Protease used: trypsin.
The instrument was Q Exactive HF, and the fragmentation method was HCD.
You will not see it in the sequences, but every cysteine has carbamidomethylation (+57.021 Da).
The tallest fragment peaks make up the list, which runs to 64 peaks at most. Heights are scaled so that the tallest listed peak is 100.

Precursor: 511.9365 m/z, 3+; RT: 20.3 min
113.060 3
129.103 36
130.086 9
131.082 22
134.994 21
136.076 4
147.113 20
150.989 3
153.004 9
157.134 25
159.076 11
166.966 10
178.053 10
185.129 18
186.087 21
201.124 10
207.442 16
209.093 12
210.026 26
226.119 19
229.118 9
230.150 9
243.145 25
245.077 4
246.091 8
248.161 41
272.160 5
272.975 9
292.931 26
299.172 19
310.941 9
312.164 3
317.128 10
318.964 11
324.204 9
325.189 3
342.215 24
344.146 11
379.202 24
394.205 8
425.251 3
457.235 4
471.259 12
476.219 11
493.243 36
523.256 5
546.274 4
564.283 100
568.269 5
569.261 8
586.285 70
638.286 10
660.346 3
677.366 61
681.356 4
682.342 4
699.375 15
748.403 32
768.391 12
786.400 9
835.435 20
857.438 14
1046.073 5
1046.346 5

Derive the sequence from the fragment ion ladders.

Since the precursor at m/z 511.9365 has charge 3+, its neutral mass is 1532.788 Da.

y series, read from the C-terminus, starting from water plus a proton (19.018):
y1 147.113: +128.095 = K
y2 248.161: +101.048 = T
y3 379.202: +131.041 = M
y4 493.243: +114.041 = N
y5 564.283: +71.040 = A
y6 677.366: +113.083 = L/I
y7 748.403: +71.037 = A
y8 835.435: +87.032 = S
Last y ion to MH+: 698.36 = a stretch of undetermined residues

b series | from N-terminus | start H+ (1.007):
b2 243.145: +242.138 = a gap (could be E + L/I, or K + N, in either order)
b3 342.215: +99.070 = V
b4 471.259: +129.044 = E
b5 586.285: +115.026 = D
b6 699.375: +113.090 = L/I
b7 786.400: +87.025 = S
b8 857.438: +71.038 = A

These steps get as far as <242.138>VEDLSALANMTK, leaving the gaps open. Read L as L or I.

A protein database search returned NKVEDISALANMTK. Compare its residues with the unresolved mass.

242.138 Da is NK, whose residues add up to 242.138.
The whole peptide comes to 1532.787 Da, against 1532.788 measured.

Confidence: near certain
Peaks accounted for: 564.283 is y5 | 586.285 is b5 | 677.366 is y6 | 248.161 is y2 | 493.243 is y4 | 129.103 is y1-H2O | 748.403 is y7 | 243.145 is b2 | 157.134 is int AL-CO | 379.202 is y3 | 342.215 is b3 | 131.082 is int SA-CO | 186.087 is int AN | 835.435 is y8 | 147.113 is y1 | 226.119 is b2-NH3 | 299.172 is int LAN | 185.129 is int AL | 699.375 is b6 | 857.438 is b8 | 471.259 is b4 | 768.391 is b7-H2O | 476.219 is y4-NH3 | 159.076 is int SA | 344.146 is int VED | 317.128 is int ANM | 201.124 is int IS | 324.204 is b3-H2O | 130.086 is y1-NH3 | 786.400 is b7 | 229.118 is int VE | 230.150 is y2-H2O | 569.261 is b5-NH3 | 246.091 is int NM | 272.160 is int ISA | 568.269 is b5-H2O | 682.342 is b6-NH3 | 546.274 is y5-H2O | 245.077 is int ED | 681.356 is b6-H2O | 660.346 is y6-NH3 | 325.189 is b3-NH3